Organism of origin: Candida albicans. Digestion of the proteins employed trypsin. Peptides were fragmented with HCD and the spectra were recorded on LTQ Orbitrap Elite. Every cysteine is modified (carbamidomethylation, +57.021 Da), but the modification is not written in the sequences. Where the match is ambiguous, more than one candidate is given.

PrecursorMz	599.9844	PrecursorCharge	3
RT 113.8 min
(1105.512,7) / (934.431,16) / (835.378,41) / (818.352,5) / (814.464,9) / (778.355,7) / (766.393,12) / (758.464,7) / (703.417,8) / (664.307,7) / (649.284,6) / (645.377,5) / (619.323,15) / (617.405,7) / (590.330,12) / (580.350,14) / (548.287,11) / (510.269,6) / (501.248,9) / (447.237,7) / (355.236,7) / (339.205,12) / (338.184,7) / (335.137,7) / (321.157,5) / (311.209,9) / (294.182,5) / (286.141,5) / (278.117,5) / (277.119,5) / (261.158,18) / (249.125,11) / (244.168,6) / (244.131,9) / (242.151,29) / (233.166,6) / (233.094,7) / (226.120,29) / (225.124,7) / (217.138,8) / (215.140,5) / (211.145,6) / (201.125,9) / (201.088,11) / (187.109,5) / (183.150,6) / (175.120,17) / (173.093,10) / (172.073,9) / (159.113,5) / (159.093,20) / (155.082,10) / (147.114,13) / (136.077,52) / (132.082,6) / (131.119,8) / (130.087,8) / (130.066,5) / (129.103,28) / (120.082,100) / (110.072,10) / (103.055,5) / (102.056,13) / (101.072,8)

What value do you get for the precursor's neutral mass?
The neutral mass is 1796.931 Da, from (m/z − 1.00728) × 3.

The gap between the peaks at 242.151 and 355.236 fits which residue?
The interval measures 113.085 and matches leucine or isoleucine (L/I), residue mass 113.084.

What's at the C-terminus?
Arginine, written R.

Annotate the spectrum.
m/z 175.120: y1 +R
m/z 338.184: y2 +Y
m/z 501.248: y3 +Y
m/z 664.307: y4 +Y
m/z 778.355: y5 +N
m/z 835.378: y6 +G
m/z 1105.512: y9 +GNV
m/z 242.151: b2 +IQ
m/z 355.236: b3 +L
m/z 580.350: b6 +PGA
m/z 321.157: y2-NH3
m/z 818.352: y6-NH3
m/z 225.124: b2-NH3
m/z 226.120: int(PGA)
m/z 335.137: int(GNY)
m/z 339.205: int(QLP)
m/z 510.269: int(PGAIGN)
m/z 101.072: imm. Q
m/z 136.077: imm. Y

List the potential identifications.
  IQLPGAIGNVGNYYYR (almost certain)
Likely co-fragmented peptide: FEDKEIGDVFATWNK/3 at m/z 600.30, with y1 147.114, y2 261.158, b2 277.119, y3 447.237, y4 548.287, y5 619.323, b5 649.284, y6 766.393